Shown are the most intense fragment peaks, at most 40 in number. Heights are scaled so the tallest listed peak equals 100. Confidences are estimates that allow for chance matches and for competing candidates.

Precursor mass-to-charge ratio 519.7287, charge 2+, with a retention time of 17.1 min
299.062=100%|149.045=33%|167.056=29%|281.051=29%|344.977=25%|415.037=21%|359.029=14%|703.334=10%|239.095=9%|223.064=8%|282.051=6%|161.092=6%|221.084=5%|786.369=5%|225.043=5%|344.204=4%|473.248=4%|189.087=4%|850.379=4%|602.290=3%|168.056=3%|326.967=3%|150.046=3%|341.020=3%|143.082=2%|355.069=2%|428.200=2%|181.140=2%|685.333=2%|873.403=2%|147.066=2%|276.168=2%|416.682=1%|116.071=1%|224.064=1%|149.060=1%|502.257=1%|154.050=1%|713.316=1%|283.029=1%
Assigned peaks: 181.14 = y1 | 344.20 = y2 | 473.25 = y3 | 602.29 = y4 | 703.33 = y5 | 850.38 = y6 | 189.09 = b2 | 685.33 = y5-H2O | 416.68 = y6-H2O²⁺ | 873.40 = y7-CH4SO | 161.09 = a2
Peptide call: TSM[Oxidation]TEEYR[Label:13C(6)] (prob. 90%)
PTMs: oxidation on M3 and a heavy SILAC label on R8
Elemental formula: C35[13C]6H65N11O18S
Calculated monoisotopic mass: 1037.4431 Da
Explained intensity: 12%
Bonds covered: 6 of 7
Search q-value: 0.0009
Protein match: Far upstream element-binding protein 2 (KHSRP, Q92945)
Organism: Homo sapiens
Observed mass: 1037.443 Da

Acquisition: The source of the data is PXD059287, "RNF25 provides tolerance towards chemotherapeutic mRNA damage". The sample analysed here came from Homo sapiens. Sample conditions: strain: HAP1; material: cells; dose: 5 µM; time: 4 hours; extract: diGly (ubiquitin remnant) peptide enrichment. Peptides were produced with trypsin as the protease. The instrument was Q Exactive Plus, and the fragmentation method was HCD.